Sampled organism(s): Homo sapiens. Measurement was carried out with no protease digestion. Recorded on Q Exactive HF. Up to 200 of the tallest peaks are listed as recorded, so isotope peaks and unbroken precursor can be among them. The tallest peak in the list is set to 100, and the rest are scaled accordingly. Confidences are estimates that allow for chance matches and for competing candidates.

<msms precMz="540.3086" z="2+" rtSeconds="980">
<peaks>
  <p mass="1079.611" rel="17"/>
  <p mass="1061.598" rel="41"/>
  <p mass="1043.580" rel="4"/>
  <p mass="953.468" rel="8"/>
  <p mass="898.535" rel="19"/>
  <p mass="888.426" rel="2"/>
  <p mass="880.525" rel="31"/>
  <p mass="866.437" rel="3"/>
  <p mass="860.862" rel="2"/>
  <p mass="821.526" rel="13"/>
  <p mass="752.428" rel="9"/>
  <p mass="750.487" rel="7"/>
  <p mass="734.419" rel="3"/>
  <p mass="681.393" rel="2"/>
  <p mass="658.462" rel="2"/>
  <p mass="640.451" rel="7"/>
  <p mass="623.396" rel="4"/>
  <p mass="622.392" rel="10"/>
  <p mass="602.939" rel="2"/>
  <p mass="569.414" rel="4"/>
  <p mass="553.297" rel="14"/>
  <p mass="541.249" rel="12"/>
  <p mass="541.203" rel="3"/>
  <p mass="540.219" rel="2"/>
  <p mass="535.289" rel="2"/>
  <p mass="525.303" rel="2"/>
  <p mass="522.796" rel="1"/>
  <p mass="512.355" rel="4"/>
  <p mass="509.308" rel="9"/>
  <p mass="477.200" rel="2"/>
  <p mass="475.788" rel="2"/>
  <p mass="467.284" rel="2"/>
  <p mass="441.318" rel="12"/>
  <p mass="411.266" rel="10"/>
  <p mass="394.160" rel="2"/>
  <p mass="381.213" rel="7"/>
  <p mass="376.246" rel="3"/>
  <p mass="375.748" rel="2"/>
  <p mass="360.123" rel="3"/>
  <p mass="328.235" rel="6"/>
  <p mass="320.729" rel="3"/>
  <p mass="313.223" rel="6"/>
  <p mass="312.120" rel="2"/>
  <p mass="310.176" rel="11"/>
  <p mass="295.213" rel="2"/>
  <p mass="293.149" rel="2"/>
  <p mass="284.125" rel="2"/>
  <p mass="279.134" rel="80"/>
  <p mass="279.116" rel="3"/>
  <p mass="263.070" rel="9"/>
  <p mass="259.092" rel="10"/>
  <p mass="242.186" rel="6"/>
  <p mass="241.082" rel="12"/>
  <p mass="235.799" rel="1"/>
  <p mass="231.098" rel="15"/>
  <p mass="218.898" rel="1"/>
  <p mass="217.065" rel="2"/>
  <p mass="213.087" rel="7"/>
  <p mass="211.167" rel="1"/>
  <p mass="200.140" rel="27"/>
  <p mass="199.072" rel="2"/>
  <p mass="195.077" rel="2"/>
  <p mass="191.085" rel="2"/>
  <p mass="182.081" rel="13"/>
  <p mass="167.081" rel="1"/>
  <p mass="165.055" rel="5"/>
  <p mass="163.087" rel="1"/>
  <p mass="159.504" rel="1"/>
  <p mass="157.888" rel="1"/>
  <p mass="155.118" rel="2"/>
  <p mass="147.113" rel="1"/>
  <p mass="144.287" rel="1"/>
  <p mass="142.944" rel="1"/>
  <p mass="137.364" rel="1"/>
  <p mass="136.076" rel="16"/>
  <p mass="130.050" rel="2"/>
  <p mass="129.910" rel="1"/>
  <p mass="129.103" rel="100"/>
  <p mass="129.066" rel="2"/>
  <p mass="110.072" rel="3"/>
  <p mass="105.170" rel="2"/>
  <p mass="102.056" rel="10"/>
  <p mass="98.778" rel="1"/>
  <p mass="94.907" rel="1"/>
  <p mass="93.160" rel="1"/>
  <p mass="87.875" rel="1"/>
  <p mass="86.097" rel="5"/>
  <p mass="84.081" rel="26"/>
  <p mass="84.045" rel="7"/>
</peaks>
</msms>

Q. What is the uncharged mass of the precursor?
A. Take the m/z, subtract 1.00728, multiply what remains by 2, and you get 1078.603 Da.

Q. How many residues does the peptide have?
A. 9 residues long.

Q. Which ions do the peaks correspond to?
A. 182.081 (y1 +Y); 310.176 (y2 +K); 381.213 (y3 +A); 509.308 (y4 +K); 622.392 (y5 +L); 750.487 (y6 +K); 375.748 (y6²⁺); 821.526 (y7 +A); 411.266 (y7²⁺); 475.788 (y8²⁺ +E); 259.092 (b2 +EE); 898.535 (b8); 293.149 (y2-NH3); 241.082 (b2-H2O); 312.120 (b3-H2O); 553.297 (b5-H2O); 681.393 (b6-H2O); 752.428 (b7-H2O); 880.525 (b8-H2O); 102.056 (a1); 231.098 (a2); 1079.611 (precursor); 313.223 (internal AKL); 328.235 (internal KAK); 441.318 (internal AKLK); 84.045 (imm. E-H2O); 84.081 (imm. K-NH3); 86.097 (imm. L/I); 136.076 (imm. Y); 623.396 (y5 13C)

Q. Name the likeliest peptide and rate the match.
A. EEAKLKAKY [99%]

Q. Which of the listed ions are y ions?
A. y1, y2, y3, y4, y5, y6, y7 and y8.

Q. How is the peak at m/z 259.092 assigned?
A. m/z 259.092 represents b2, namely the first 2 residues (EE), charge 1+.

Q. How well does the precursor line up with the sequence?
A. Expected m/z 540.3084; deviation +0.4 ppm.

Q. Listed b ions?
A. b2 and b8.